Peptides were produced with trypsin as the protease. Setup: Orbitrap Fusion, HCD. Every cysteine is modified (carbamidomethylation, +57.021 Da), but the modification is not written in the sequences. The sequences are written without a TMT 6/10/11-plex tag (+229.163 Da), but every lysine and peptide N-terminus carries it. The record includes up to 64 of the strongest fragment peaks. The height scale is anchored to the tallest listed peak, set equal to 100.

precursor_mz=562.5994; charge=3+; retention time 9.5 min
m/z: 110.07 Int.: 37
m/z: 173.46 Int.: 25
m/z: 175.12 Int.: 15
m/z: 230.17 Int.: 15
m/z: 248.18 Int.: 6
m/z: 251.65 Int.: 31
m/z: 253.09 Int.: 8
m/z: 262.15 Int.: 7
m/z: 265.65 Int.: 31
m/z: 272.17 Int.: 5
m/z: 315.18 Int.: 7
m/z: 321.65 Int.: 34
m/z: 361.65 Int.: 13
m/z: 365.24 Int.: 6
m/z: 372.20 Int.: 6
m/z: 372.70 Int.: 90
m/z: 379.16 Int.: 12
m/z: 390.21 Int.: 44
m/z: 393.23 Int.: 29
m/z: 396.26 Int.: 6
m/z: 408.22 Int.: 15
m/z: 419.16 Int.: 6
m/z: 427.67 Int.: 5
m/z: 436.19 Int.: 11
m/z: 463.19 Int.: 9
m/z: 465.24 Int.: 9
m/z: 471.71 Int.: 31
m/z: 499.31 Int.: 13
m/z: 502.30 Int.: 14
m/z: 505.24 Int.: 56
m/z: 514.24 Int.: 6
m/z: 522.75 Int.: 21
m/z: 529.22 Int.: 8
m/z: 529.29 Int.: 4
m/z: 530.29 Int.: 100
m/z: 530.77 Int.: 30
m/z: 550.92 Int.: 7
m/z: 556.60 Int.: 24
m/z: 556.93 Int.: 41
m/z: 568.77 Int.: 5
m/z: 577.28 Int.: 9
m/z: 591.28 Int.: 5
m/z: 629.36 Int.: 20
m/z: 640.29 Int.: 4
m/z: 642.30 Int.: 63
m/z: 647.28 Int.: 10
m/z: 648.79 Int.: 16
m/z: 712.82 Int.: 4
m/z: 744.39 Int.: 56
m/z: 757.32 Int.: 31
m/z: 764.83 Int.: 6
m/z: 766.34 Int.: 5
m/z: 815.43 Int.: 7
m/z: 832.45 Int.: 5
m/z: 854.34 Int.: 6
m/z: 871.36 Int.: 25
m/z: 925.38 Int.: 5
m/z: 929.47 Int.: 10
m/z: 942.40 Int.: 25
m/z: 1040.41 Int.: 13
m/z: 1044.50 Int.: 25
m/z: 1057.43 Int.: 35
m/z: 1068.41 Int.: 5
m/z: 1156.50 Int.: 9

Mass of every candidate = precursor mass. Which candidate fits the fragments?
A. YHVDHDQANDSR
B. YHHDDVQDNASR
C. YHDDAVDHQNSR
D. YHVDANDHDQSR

(D)
The b and y ion matches total 16 for A, 8 for B, 8 for C and 32 for D.

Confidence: 99%
Explained peaks:
| m/z | ion |
|---|---|
| 110.07 | H immonium |
| 175.12 | y1 |
| 230.17 | intact tag |
| 253.09 | int. DH |
| 262.15 | y2 |
| 265.65 | b2++ |
| 315.18 | b3++ |
| 321.65 | y5++ |
| 365.24 | a1 |
| 372.20 | y3-H2O |
| 372.70 | b4++ |
| 379.16 | y6++ |
| 390.21 | y3 |
| 393.23 | b1 |
| 408.22 | b5++ |
| 427.67 | y7-NH3++ |
| 436.19 | y7++ |
| 463.19 | y8-NH3++ |
| 465.24 | b6++ |
| 471.71 | y8++ |
| 502.30 | a2 |
| 505.24 | y4 |
| 514.24 | b7-NH3++ |
| 522.75 | b7++ |
| 529.22 | y9++ |
| 530.29 | b2 |
| 556.60 | p-H2O+++ |
| 556.93 | p-NH3+++ |
| 591.28 | b8++ |
| 629.36 | b3 |
| 640.29 | b9-NH3++ |
| 642.30 | y5 |
| 647.28 | y11++ |
| 648.79 | b9++ |
| 712.82 | b10++ |
| 744.39 | b4 |
| 757.32 | y6 |
| 815.43 | b5 |
| 854.34 | y7-NH3 |
| 871.36 | y7 |
| 925.38 | y8-NH3 |
| 929.47 | b6 |
| 942.40 | y8 |
| 1040.41 | y9-NH3 |
| 1044.50 | b7 |
| 1057.43 | y9 |
| 1156.50 | y10 |